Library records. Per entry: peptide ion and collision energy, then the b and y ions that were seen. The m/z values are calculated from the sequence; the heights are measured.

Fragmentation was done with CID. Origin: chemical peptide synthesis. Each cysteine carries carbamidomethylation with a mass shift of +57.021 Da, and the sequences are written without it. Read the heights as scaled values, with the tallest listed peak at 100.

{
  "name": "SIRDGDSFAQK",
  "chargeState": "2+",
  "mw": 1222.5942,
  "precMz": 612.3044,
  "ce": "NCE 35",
  "mz": [275.17, 346.21, 357.22, 434.20, 439.70, 472.25, 475.22, 493.28, 512.25, 529.27, 539.25, 568.79, 580.31, 644.30, 731.33, 752.36, 867.38, 878.40, 949.44, 1023.49, 1077.50],
  "RelativeIntensity": [5, 8, 5, 2, 2, 13, 4, 3, 4, 1, 3, 1, 100, 74, 8, 10, 7, 23, 41, 1, 37],
  "ann": ["y2", "y3", "b3", "y8^2", "b8^2", "b4", "b9^2", "y4", "y9^2", "b5", "b10^2", "y10^2", "y5", "b6", "b7", "y7", "y8", "b8", "b9", "y9", "b10"]
}

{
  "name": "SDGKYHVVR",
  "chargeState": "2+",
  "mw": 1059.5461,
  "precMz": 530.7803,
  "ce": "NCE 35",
  "mz": [175.12, 255.66, 274.19, 337.19, 344.66, 373.26, 388.18, 401.24, 429.75, 443.72, 487.26, 510.31, 551.25, 673.38, 688.30, 787.37, 801.47, 858.49, 886.44],
  "RelativeIntensity": [7, 1, 6, 4, 1, 9, 3, 5, 100, 2, 14, 33, 12, 52, 5, 3, 1, 3, 6],
  "ann": ["y1", "y4^2", "y2", "y5^2", "b6^2", "y3", "b4", "y6^2", "y7^2", "b8^2", "y8^2", "y4", "b5", "y5", "b6", "b7", "y6", "y7", "b8"]
}

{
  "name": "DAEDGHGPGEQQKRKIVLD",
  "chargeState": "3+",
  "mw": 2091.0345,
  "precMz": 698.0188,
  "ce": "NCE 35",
  "mz": [247.13, 316.11, 431.14, 488.16, 564.35, 587.38, 611.24, 625.22, 628.87, 657.38, 675.29, 682.24, 705.91, 734.42, 743.48, 753.34, 802.95, 817.39, 831.46, 871.57, 873.93, 888.97, 923.46, 953.49, 965.36, 1221.48],
  "RelativeIntensity": [4, 2, 4, 2, 10, 12, 16, 22, 4, 4, 2, 10, 16, 100, 6, 2, 31, 8, 55, 4, 12, 37, 33, 16, 8, 2],
  "ann": ["y2", "b3", "b4", "b5", "y9^2", "y5", "b12^2", "b6", "y10^2", "y11^2", "b13^2", "b7", "y12^2", "y13^2", "y6", "b14^2", "y14^2", "b15^2", "y15^2", "y7", "b16^2", "y16^2", "b17^2", "y17^2", "b10", "b12"]
}

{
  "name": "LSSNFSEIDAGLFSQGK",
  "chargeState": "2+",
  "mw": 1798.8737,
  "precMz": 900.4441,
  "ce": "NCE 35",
  "mz": [332.19, 402.20, 419.22, 549.27, 566.29, 582.80, 636.30, 679.38, 699.85, 736.40, 756.87, 765.34, 800.39, 807.44, 843.90, 878.43, 922.46, 993.45, 1035.55, 1064.49, 1121.51, 1164.59, 1234.59, 1251.62, 1381.66, 1398.69, 1468.70, 1512.73, 1596.75, 1599.76, 1653.78],
  "RelativeIntensity": [2, 2, 19, 11, 33, 1, 3, 9, 2, 50, 3, 12, 10, 42, 11, 17, 100, 19, 59, 13, 5, 31, 15, 78, 16, 15, 3, 4, 7, 2, 2],
  "ann": ["y3", "b4", "y4", "b5", "y5", "y11^2", "b6", "y6", "y13^2", "y7", "y14^2", "b7", "y15^2", "y8", "y16^2", "b8", "y9", "b9", "y10", "b10", "b11", "y11", "b12", "y12", "b13", "y13", "b14", "y14", "b15", "y15", "b16"]
}

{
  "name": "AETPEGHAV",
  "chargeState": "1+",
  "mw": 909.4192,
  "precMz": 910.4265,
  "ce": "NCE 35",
  "mz": [326.18, 383.20, 512.25, 585.25, 609.30, 710.35, 722.31, 793.35],
  "RelativeIntensity": [7, 10, 2, 1, 87, 70, 70, 100],
  "ann": ["y3", "y4", "y5", "b6", "y6", "y7", "b7", "b8"]
}

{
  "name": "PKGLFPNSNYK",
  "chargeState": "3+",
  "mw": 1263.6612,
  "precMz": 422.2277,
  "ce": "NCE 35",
  "mz": [212.61, 226.15, 272.17, 310.18, 320.69, 361.68, 377.72, 396.26, 435.21, 511.25, 543.33, 559.79, 584.31, 625.29, 722.35],
  "RelativeIntensity": [2, 2, 12, 1, 4, 100, 4, 3, 4, 15, 36, 2, 6, 15, 17],
  "ann": ["y3^2", "b2", "b5^2", "y2", "b6^2", "y6^2", "b7^2", "b4", "y7^2", "y4", "b5", "b10^2", "y10^2", "y5", "y6"]
}

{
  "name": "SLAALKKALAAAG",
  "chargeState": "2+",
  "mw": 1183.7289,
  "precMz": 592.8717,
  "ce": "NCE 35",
  "mz": [201.12, 218.11, 272.16, 289.15, 301.19, 343.20, 356.74, 365.23, 392.26, 402.23, 421.78, 448.80, 456.28, 457.30, 473.27, 484.32, 492.81, 519.84, 549.36, 555.36, 584.38, 601.37, 712.47, 729.46, 783.51, 842.55, 896.59, 913.58, 967.63, 984.62, 1038.67],
  "RelativeIntensity": [34, 5, 39, 5, 2, 33, 2, 2, 2, 5, 4, 7, 25, 26, 6, 20, 84, 46, 21, 100, 37, 17, 10, 46, 17, 27, 34, 17, 22, 18, 7],
  "ann": ["b2", "y3", "b3", "y4", "y7^2", "b4", "b7^2", "y8^2", "b8^2", "y5", "y9^2", "b9^2", "b5", "y10^2", "y6", "b10^2", "y11^2", "b11^2", "y12^2", "b12^2", "b6", "y7", "b7", "y8", "b8", "y9", "b9", "y10", "b10", "y11", "b11"]
}

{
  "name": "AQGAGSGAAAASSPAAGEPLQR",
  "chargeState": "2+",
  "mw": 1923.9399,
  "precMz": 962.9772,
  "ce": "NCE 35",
  "mz": [385.18, 472.22, 513.31, 529.24, 556.79, 592.31, 600.27, 627.83, 642.36, 671.31, 699.38, 727.37, 742.35, 770.42, 770.89, 799.40, 813.38, 834.92, 841.45, 863.43, 900.42, 927.46, 938.51, 987.45, 1025.54, 1084.50, 1112.57, 1155.54, 1183.61, 1226.58, 1254.64, 1283.60, 1325.68, 1396.72, 1412.64, 1453.74, 1540.77, 1597.79, 1622.78, 1725.85, 1750.84],
  "RelativeIntensity": [2, 4, 45, 2, 2, 1, 4, 2, 10, 10, 37, 2, 15, 26, 5, 10, 24, 4, 8, 26, 23, 24, 100, 11, 46, 8, 66, 7, 55, 9, 38, 8, 23, 7, 29, 10, 2, 3, 1, 2, 6],
  "ann": ["b5", "b6", "y4", "b7", "y11^2", "y12^2", "b8", "y13^2", "y5", "b9", "y6", "y16^2", "b10", "y7", "y17^2", "y18^2", "b11", "y19^2", "y8", "y20^2", "b12", "y21^2", "y9", "b13", "y10", "b14", "y11", "b15", "y12", "b16", "y13", "b17", "y14", "y15", "b18", "y16", "y17", "y18", "b20", "y20", "b21"]
}

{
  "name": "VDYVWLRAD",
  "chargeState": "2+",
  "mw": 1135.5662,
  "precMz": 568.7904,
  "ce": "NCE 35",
  "mz": [205.08, 215.10, 361.18, 378.17, 461.74, 466.75, 474.27, 477.23, 502.27, 519.26, 660.35, 663.31, 759.41, 776.40, 922.48, 932.50, 1003.54, 1037.51],
  "RelativeIntensity": [5, 5, 30, 26, 14, 10, 33, 30, 13, 8, 100, 20, 35, 19, 23, 24, 4, 3],
  "ann": ["y2", "b2", "y3", "b3", "y7^2", "b7^2", "y4", "b4", "b8^2", "y8^2", "y5", "b5", "y6", "b6", "y7", "b7", "b8", "y8"]
}

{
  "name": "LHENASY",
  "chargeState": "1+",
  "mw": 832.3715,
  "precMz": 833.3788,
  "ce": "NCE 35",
  "mz": [251.15, 269.11, 340.15, 380.19, 494.24, 565.27, 583.24, 652.30, 720.29],
  "RelativeIntensity": [15, 2, 2, 27, 13, 100, 13, 87, 13],
  "ann": ["b2", "y2", "y3", "b3", "b4", "b5", "y5", "b6", "y6"]
}

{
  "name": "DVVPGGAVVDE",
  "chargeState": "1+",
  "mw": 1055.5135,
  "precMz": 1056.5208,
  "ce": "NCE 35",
  "mz": [596.30, 695.37, 743.36, 794.44, 842.43, 909.47],
  "RelativeIntensity": [16, 13, 100, 21, 11, 6],
  "ann": ["b7", "b8", "y8", "b9", "y9", "b10"]
}

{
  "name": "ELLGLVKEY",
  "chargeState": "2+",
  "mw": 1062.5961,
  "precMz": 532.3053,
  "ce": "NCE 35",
  "mz": [182.08, 243.13, 311.12, 354.70, 356.22, 411.24, 413.24, 439.22, 441.77, 467.78, 526.32, 538.29, 625.39, 651.37, 708.39, 753.49, 821.48, 882.53],
  "RelativeIntensity": [29, 29, 18, 1, 15, 37, 10, 100, 6, 1, 3, 53, 27, 22, 85, 19, 48, 39],
  "ann": ["y1", "b2", "y2", "y6^2", "b3", "y7^2", "b4", "y3", "b8^2", "y8^2", "b5", "y4", "b6", "y5", "y6", "b7", "y7", "b8"]
}